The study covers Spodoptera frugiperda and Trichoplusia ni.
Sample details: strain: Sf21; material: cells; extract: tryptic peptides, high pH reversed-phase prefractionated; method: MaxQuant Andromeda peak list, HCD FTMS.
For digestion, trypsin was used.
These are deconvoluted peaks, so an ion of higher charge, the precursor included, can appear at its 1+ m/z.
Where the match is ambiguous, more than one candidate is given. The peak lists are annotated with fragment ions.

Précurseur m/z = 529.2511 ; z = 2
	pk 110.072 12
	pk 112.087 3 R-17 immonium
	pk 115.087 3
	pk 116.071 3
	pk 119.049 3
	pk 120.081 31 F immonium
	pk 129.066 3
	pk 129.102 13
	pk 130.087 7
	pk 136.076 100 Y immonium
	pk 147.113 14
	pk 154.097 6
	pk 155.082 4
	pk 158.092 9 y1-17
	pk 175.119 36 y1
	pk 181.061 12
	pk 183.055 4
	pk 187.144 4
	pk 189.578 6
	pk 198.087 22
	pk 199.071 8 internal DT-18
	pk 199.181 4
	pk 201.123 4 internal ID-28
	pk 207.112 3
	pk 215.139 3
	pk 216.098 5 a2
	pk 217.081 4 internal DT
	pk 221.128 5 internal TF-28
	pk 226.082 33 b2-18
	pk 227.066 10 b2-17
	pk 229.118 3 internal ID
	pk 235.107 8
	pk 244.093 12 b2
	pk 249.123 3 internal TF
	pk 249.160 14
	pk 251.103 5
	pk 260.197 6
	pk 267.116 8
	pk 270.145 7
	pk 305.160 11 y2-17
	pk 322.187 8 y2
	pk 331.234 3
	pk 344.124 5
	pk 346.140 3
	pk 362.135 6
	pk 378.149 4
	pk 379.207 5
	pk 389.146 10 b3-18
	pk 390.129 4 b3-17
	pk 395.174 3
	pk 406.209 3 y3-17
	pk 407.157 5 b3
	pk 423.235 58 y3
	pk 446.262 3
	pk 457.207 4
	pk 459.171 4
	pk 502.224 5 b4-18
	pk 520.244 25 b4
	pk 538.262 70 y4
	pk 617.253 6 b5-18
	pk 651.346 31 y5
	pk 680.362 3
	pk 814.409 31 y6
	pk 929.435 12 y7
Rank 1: QDYIDTFR (99%)
Mods: none; Formula: C47H68N12O16; Explained intensity: 71%; Cleavages seen: 7 of 7; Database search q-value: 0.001; Observed mass: 1056.488 Da